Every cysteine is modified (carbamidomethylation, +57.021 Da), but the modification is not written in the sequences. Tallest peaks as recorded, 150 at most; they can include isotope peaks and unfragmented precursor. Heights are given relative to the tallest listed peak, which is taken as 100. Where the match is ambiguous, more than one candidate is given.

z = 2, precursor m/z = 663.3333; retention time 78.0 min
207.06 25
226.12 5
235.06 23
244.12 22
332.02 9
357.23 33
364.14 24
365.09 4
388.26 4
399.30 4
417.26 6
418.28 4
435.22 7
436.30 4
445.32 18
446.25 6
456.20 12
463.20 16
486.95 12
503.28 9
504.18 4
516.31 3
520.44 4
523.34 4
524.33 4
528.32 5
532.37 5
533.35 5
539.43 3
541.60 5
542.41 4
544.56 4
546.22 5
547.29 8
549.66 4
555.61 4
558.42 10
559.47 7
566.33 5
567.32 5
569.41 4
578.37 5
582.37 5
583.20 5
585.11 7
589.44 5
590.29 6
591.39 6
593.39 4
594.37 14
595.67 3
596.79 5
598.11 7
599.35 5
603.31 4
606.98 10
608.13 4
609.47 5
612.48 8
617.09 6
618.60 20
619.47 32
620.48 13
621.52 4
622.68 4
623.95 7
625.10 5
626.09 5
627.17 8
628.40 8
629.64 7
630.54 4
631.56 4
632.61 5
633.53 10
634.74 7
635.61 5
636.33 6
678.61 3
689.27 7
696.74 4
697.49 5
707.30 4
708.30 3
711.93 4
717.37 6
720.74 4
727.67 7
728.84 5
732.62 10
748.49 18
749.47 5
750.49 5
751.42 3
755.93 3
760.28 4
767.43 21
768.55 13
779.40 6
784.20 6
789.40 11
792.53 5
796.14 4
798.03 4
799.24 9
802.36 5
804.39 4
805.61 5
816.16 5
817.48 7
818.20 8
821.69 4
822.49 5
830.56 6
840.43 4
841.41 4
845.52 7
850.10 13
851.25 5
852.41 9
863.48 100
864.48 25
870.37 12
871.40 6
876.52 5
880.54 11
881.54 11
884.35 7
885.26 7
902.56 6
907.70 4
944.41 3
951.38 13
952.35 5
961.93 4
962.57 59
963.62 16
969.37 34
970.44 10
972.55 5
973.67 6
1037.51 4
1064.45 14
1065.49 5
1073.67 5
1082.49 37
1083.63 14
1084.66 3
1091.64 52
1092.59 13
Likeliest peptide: SFEVDEYVLPK 0.99
Mods: none | Monoisotopic mass: 1324.6551 Da | Error: -2.3 ppm | Bonds covered: 8 of 10 | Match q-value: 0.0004 | Observed mass: 1324.652 Da | Peptide ends: one end was not made by the enzyme | Order not shown by the fragments: S1-F2, P10-K11
Peak assignments: 244.12 -> y(2); 357.23 -> y(3); 456.20 -> y(4); 619.47 -> y(5); 748.49 -> y(6); 863.48 -> y(7); 962.57 -> y(8); 1091.64 -> y(9); 235.06 -> b(2); 364.14 -> b(3); 463.20 -> b(4); 707.30 -> b(6); 870.37 -> b(7); 969.37 -> b(8); 1082.49 -> b(9); 226.12 -> y(2)-H2O; 689.27 -> b(6)-H2O; 852.41 -> b(7)-H2O; 951.38 -> b(8)-H2O; 1064.45 -> b(9)-H2O; 207.06 -> a(2); 435.22 -> a(4); 365.09 -> b(3) isotope; 620.48 -> y(5) isotope; 749.47 -> y(6) isotope; 864.48 -> y(7) isotope; 871.40 -> b(7) isotope; 952.35 -> b(8)-H2O isotope; 963.62 -> y(8) isotope; 970.44 -> b(8) isotope; 1065.49 -> b(9)-H2O isotope; 1083.63 -> b(9) isotope; 1092.59 -> y(9) isotope

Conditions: The digest was prepared with trypsin. Precursors were fragmented using CID; instrument: LTQ Orbitrap Velos. Fragment tolerance: 0.5 m/z.